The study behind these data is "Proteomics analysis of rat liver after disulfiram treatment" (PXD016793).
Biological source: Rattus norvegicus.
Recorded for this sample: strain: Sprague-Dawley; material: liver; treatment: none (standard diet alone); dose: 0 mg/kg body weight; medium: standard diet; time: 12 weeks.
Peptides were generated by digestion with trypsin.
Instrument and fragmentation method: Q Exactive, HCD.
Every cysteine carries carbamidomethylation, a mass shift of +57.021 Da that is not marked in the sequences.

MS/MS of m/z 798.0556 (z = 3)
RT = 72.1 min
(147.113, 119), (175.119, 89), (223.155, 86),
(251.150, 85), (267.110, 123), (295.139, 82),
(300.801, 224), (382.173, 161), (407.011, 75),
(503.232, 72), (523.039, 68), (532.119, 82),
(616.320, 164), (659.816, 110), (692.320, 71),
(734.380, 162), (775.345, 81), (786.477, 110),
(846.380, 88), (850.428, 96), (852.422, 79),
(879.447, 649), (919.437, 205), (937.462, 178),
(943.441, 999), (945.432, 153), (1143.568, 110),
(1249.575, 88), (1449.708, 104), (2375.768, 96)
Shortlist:
1. HEVHLSFSPSQSLPASQTHM[+15.9949]R, 99%
Modifications: oxidation on M20
Chemical formula: C102H158N32O33S
Precursor mass error: +2.5 ppm
Matched intensity: 69%
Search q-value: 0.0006
Species: Rattus norvegicus
Stretches of unproven order: H1-E2, V3-H4, S6-F7, P9-Q11, S12-L13, S16-M20
Peak labels: y1 175.119, internal HL-CO 223.155, internal HL 251.150, b2 267.110, b4 503.232, b5 616.320, b12-H2O^2 659.816, y6 775.345, y7 846.380, b7 850.428, y8-CH4SO 879.447, b8-H2O 919.437, b8 937.462, y8 943.441, y10 1143.568, b11 1249.575, b13 1449.708